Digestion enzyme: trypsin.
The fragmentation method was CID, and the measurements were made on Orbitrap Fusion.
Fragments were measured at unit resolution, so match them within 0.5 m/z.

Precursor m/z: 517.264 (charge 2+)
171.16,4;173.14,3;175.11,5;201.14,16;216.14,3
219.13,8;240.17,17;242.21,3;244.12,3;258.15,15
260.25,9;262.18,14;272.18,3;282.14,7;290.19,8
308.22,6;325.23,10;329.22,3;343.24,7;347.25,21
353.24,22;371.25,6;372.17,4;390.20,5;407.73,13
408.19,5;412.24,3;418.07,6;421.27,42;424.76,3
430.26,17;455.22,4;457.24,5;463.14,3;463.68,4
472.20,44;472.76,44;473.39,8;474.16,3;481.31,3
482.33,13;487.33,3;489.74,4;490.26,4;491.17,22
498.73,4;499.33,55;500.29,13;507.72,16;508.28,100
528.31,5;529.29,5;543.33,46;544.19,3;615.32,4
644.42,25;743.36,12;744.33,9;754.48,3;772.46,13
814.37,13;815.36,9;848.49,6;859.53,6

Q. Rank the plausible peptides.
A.
1. SSSQTPAISR: 95%

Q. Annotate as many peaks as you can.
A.
- 543.33: y5
- 272.18: y5²⁺
- 644.42: y6
- 430.26: y8²⁺
- 390.20: b4
- 491.17: b5
- 421.27: y8-H2O²⁺
- 262.18: y2 or b3
- 772.46: y7 or b8
- 508.28: precursor-H2O²⁺
- 544.19: y5 iso1

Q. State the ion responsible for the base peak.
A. At m/z 508.28: precursor-H2O²⁺, corresponding to the whole peptide after loss of water.